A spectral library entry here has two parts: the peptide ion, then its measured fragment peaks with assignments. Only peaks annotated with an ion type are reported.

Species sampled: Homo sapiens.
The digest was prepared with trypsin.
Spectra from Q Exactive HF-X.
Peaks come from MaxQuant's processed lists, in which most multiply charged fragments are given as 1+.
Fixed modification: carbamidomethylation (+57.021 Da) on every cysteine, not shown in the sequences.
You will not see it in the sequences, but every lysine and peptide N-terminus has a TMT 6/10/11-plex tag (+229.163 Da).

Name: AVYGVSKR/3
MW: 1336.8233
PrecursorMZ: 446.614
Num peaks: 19
112.087 54 imm. R-NH3
136.076 160 imm. Y
158.092 46 y1-NH3
175.119 271 y1
230.170 435 cleaved tag
273.212 47 a1
301.207 129 b1
372.280 51 a2
400.275 203 b2
563.339 80 b3
602.382 121 y3-NH3
620.361 269 b4
719.429 39 b5
758.471 41 y5-NH3
775.499 42 y5
921.535 43 y6-NH3
938.561 107 y6
1037.630 106 y7
1337.830 999 prec
Estimated probability: 0.99

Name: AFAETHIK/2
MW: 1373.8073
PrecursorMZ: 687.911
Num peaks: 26
102.055 22 imm. E
110.071 141 imm. H
230.170 404 cleaved tag
273.212 99 a1
301.207 190 b1
376.275 333 y1
420.281 47 a2
448.275 113 b2
489.360 199 y2
491.318 22 a3
519.313 69 b3
620.360 40 a4
626.419 115 y3
648.356 142 b4
678.907 30 prec-H2O(2+)
727.466 98 y4
731.395 32 b5-H2O
749.403 154 b5
856.509 40 y5
858.466 56 a6
868.451 27 b6-H2O
886.462 174 b6
927.546 59 y6
999.549 60 b7
1074.615 70 y7
1374.814 999 prec
Estimated probability: 0.99

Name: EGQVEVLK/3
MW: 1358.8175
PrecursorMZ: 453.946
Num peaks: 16
102.055 78 imm. E
230.170 335 cleaved tag
359.213 49 b1
359.248 15 y1-NH3
376.276 999 y1
416.234 434 b2
489.360 232 y2
516.298 72 a3
544.293 295 b3
588.428 91 y3
615.367 46 a4
626.334 16 b4-NH3
643.363 101 b4
699.461 17 y4-H2O
717.471 25 y4
772.404 138 b5
Estimated probability: 0.99

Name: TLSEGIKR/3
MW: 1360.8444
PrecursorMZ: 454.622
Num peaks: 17
102.055 92 imm. E
112.087 59 imm. R-NH3
158.092 88 y1-NH3
175.119 372 y1
230.170 527 cleaved tag
444.302 65 b2
513.323 37 b3-H2O
515.350 85 y2-NH3
531.334 72 b3
594.370 35 b7(2+)
632.380 42 a4
660.377 53 b4
702.482 163 y4
717.398 92 b5
918.555 41 y6
1031.642 49 y7
1361.850 999 prec
Estimated probability: 0.99